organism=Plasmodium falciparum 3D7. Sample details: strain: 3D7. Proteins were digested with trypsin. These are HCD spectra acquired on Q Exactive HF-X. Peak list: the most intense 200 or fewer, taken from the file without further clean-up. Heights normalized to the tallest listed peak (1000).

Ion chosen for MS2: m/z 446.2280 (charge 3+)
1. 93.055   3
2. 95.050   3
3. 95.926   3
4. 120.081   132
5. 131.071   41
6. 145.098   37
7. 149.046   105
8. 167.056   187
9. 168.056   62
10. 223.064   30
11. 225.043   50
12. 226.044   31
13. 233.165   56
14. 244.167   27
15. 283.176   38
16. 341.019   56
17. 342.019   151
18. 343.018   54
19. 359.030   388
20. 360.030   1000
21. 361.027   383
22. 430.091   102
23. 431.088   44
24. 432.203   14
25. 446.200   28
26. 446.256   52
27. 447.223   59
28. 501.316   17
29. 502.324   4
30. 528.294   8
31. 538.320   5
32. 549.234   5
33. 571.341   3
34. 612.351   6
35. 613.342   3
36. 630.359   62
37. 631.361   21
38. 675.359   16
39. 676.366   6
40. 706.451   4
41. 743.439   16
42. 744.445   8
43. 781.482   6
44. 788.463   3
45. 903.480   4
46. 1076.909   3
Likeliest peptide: TAFNDIFFHPK
ID confidence: 60%
Other contenders: anything else 40%
Annotation:
immonium F: 120.081
a2: 145.098
y2: 244.167
y4: 528.294
b5: 549.234
y5: 675.359
y5 isotope: 676.366
y7: 903.480